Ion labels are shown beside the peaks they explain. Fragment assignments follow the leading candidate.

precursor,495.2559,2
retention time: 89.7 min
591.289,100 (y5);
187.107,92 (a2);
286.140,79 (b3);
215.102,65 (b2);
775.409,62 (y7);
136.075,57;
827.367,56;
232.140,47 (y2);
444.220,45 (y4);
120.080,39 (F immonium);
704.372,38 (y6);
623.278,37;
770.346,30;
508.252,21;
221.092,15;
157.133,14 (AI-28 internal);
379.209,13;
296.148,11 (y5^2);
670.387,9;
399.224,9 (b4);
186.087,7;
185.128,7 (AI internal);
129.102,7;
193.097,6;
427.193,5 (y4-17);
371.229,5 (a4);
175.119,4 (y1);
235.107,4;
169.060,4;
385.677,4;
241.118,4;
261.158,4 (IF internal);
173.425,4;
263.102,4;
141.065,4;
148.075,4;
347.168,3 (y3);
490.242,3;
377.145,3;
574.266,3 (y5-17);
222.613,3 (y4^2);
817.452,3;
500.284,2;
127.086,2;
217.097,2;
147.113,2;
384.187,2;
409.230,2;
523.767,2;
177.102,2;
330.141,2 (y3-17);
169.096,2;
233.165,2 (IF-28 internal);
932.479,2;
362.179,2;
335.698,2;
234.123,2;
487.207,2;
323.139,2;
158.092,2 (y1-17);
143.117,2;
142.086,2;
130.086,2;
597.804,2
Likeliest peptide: DVAIFPDGR - 0.99
Mods: none | Monoisotopic mass: 988.4978 Da | Intensity explained: 66% | Cleavages seen: 7 of 8 | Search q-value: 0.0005 | Protein: 6-phosphogluconolactonase (CLOSTASPAR_06606, C0DBF1) | Location: 298-306 | Taxon: [Clostridium] asparagiforme | Residues whose order the peaks leave open: D1-V2
Likely interfering peptide: YGFDEFGR (2+, m/z 495.72): 221.09 is b2; 379.21 is y3; 508.25 is y4; 623.28 is y5; 770.35 is y6; 827.37 is y7

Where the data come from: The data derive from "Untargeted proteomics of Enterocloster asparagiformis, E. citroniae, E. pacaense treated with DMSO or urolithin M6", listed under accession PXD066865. Recorded for this sample: material: cell lysate; treatment: vehicle (DMSO); time: 4 h. Protein digestion was performed with trypsin. Recorded on Orbitrap Fusion.